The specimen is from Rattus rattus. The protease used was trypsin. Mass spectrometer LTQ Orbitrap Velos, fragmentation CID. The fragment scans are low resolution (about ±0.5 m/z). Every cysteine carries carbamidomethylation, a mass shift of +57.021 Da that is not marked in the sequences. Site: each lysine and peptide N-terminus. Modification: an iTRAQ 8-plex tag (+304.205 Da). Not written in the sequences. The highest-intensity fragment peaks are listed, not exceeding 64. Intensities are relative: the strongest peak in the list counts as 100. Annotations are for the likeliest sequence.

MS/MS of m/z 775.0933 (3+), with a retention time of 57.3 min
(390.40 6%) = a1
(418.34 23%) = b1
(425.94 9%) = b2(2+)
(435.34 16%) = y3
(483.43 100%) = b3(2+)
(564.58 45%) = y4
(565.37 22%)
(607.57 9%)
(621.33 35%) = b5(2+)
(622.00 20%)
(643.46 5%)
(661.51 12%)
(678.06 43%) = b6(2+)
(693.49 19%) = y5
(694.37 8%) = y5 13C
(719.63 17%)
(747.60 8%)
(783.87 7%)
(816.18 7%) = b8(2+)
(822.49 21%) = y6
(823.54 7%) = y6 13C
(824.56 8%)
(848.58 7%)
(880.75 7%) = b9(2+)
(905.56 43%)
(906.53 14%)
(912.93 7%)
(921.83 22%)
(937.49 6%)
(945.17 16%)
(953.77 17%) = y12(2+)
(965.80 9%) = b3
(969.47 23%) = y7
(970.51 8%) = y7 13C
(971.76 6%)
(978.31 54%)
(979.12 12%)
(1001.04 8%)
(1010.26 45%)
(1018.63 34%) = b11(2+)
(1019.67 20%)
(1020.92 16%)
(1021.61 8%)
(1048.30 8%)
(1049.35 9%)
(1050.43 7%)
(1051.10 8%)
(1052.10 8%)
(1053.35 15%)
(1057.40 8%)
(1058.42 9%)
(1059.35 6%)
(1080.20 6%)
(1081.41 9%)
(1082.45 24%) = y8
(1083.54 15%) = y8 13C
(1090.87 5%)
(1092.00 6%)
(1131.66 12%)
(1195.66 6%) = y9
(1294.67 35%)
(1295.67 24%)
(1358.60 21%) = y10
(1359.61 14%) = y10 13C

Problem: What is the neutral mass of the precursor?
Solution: Subtract 1.00728 from the m/z and multiply the result by 3: 2322.258 Da.

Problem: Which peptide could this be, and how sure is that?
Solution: IKDYLLM[+15.9949]EEEFIR
Est. probability: 0.99

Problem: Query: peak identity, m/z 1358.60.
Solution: m/z 1358.60 is due to y10, that is, the last 10 residues (YLLMEEEFIR), charge 1+.

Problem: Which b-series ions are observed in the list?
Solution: b1, b2, b3, b5, b6, b8, b9 and b11.

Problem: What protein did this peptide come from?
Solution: 26S proteasome regulatory subunit 4 (Psmc1, P62193, Rattus norvegicus), residues 68 to 80.

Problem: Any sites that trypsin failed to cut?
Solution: 1 missed, following K2.